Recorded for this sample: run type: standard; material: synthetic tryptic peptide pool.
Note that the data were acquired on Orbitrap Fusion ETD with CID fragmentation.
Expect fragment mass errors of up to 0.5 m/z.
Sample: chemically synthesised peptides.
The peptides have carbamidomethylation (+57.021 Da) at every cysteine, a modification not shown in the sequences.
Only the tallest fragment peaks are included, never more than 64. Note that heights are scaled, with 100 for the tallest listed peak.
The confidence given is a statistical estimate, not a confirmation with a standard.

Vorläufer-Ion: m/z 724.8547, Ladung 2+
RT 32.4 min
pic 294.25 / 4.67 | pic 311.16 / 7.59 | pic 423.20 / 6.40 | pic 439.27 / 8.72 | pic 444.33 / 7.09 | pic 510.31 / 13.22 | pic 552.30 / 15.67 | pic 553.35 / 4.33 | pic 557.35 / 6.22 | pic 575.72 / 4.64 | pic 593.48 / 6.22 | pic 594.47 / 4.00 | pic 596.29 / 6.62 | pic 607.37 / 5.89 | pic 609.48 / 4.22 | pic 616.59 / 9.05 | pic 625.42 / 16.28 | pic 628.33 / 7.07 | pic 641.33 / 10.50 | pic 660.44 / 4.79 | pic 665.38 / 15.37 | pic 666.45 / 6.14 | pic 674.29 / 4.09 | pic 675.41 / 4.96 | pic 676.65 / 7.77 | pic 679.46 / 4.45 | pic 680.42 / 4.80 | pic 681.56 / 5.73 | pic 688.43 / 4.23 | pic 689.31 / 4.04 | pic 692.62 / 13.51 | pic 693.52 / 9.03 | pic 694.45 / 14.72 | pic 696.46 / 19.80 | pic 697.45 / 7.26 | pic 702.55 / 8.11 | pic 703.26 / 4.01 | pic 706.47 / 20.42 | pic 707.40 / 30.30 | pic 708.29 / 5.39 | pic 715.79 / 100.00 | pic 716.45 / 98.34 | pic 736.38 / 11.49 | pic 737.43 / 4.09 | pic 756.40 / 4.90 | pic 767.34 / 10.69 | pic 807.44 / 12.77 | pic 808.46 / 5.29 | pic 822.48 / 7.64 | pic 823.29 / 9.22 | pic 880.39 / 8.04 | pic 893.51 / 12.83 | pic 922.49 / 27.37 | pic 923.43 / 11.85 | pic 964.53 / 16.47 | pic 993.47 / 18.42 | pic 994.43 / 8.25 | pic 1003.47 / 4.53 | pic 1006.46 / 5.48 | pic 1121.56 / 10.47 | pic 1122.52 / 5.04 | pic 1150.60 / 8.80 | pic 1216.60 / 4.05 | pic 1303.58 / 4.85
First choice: QAQQADAALEEFK (near certain, 99%)
Elemental formula: C62H97N17O23 | Explained intensity: 45% | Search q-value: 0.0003 | Measured neutral mass: 1447.695 Da | Termini: one end was not made by the enzyme | Order not fixed by the main ion series: Q1-Q3, F12-K13
Interpreted peaks: 294.25 -> y2, 423.20 -> y3, 552.30 -> y4, 665.38 -> y5, 736.38 -> y6, 807.44 -> y7, 922.49 -> y8, 993.47 -> y9, 1121.56 -> y10, 1303.58 -> y12-NH3, 311.16 -> b3-NH3, 439.27 -> b4-NH3, 510.31 -> b5-NH3, 767.34 -> b8-NH3, 880.39 -> b9-NH3, 756.40 -> a8, 625.42 -> y11 2+ or b6-NH3, 715.79 -> precursor-H2O 2+, 553.35 -> y4 13C, 666.45 -> y5 13C, 737.43 -> y6 13C, 808.46 -> y7 13C, 923.43 -> y8 13C, 994.43 -> y9 13C, 1122.52 -> y10 13C